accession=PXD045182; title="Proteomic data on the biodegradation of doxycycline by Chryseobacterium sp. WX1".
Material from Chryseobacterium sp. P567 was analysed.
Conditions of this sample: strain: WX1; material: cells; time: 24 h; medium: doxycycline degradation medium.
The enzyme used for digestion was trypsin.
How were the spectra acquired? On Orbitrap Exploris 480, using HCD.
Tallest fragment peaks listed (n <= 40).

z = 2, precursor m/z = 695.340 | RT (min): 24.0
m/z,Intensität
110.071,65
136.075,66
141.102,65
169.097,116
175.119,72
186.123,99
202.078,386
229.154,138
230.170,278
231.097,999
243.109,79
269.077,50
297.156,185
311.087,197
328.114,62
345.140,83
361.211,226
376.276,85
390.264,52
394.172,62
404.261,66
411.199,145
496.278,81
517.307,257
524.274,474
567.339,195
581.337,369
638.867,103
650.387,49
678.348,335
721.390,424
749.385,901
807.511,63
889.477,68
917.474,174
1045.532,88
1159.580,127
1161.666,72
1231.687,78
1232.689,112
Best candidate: [TMT6plex]-MYPGAPAQNPD
Est. probability: 99%
PTMs: a TMT 6/10/11-plex tag on the N-terminus; Chemical formula: C58[13C]4H93N14[15N]O19S; Theoretical neutral mass: 1388.6597 Da; Matched intensity: 66%; Peptide ends: one end was not made by the enzyme; Stretches of unproven order: P3-G4, P6-A7, P10-D11
Peak identities:
231.10  y2
345.14  y3
361.21  b1
524.27  b2
678.35  b4
749.39  b5
917.47  b7
1045.53  b8
1159.58  b9
328.11  y3-NH3
496.28  a2
721.39  a5
889.48  a7
141.10  int AP-CO
169.10  int AP
243.11  int QN
297.16  int PAQ
411.20  int PAQN
136.08  imm Y
230.17  whole tag